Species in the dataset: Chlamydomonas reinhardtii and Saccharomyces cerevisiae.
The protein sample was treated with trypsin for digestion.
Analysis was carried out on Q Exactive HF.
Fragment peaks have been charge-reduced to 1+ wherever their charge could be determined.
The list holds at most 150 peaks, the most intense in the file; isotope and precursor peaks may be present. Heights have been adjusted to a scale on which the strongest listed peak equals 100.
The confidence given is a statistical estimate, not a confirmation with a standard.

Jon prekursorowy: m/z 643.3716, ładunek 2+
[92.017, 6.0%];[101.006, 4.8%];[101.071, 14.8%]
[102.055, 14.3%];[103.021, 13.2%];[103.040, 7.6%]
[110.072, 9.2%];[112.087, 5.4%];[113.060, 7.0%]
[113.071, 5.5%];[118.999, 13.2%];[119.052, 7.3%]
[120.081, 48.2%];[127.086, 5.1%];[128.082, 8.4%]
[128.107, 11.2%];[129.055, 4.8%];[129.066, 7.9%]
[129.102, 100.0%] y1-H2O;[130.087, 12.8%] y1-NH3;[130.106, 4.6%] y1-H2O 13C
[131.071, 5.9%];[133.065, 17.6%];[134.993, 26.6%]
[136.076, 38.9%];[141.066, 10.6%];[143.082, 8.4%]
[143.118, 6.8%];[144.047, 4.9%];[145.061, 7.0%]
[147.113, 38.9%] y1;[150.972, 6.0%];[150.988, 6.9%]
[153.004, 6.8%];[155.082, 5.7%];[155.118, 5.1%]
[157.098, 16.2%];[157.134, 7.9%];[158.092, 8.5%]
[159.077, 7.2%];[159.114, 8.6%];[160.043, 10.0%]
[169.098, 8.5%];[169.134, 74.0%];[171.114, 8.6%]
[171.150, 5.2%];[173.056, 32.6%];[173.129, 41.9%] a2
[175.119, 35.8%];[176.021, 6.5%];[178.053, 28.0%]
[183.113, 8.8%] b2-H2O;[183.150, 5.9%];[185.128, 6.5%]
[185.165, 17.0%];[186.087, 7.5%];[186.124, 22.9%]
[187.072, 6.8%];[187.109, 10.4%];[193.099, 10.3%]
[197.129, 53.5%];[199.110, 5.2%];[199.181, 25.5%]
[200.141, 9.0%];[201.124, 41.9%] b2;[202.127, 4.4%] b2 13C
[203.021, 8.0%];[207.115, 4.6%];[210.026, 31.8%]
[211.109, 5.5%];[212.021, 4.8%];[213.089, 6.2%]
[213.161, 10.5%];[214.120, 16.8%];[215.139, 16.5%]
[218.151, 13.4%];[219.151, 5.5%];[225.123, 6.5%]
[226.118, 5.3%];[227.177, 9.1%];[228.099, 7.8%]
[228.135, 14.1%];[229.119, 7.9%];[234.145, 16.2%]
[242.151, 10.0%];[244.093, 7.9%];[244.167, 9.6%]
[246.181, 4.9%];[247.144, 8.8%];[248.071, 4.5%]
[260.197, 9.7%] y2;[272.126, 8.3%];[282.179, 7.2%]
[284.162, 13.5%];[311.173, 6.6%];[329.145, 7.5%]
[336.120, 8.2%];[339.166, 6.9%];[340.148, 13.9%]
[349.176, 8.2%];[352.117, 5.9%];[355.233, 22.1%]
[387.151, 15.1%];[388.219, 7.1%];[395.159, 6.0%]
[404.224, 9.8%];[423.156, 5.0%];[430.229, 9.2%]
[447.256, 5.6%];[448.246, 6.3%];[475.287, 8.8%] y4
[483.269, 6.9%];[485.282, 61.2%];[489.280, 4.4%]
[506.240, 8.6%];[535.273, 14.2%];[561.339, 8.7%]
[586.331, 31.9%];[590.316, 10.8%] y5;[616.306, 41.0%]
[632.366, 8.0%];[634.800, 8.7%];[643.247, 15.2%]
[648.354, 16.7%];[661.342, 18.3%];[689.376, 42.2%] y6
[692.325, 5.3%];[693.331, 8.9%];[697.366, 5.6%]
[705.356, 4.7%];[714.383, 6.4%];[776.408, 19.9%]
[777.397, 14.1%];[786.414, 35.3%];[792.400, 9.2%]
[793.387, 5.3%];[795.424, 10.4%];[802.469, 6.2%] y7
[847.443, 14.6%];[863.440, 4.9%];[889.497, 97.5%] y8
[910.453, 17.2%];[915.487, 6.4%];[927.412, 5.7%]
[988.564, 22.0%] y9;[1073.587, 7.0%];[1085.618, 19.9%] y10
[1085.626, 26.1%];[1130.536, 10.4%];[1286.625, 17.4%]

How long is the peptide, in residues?
Number of residues: 12.

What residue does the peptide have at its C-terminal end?
K = lysine.

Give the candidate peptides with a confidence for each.
VTPVSIVDNTIK
Confidence: near certain, 99%